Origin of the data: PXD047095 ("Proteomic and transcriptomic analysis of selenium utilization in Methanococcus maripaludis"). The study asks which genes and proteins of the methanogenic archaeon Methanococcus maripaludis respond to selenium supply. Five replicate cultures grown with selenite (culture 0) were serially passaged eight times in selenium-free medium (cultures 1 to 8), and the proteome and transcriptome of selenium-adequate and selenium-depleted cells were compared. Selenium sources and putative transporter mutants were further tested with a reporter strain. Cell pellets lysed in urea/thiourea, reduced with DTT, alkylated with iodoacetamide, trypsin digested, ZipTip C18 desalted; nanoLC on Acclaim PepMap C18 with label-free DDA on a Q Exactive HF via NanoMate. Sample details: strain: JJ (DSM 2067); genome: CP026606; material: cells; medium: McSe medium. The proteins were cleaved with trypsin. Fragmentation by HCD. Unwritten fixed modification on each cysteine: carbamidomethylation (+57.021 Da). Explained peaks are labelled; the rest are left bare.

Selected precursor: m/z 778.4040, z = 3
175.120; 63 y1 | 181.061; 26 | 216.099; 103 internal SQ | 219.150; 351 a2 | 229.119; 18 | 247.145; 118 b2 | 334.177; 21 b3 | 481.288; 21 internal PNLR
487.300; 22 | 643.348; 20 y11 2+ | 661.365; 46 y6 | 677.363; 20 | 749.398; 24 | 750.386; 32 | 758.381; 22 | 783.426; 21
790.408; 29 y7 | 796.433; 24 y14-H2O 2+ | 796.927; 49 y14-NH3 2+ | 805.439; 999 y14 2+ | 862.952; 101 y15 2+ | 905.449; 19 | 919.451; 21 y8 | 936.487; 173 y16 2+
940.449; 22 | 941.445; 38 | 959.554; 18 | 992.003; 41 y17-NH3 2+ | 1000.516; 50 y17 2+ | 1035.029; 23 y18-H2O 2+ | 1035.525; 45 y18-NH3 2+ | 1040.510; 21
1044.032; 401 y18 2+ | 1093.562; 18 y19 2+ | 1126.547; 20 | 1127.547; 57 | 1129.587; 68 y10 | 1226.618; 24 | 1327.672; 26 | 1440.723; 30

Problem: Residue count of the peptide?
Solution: The peptide is 20 residues long.

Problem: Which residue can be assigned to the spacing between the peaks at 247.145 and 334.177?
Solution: The spacing of 87.032 matches serine (S), whose residue mass is 87.032.

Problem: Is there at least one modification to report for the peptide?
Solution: None to report.

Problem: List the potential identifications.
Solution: FVSQFDPNLRPIEEGTITNR (prob. 99%)

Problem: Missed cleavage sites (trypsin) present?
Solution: It has none.

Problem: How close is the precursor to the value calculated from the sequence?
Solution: Calculated m/z 778.4010 implies an error of +3.9 ppm.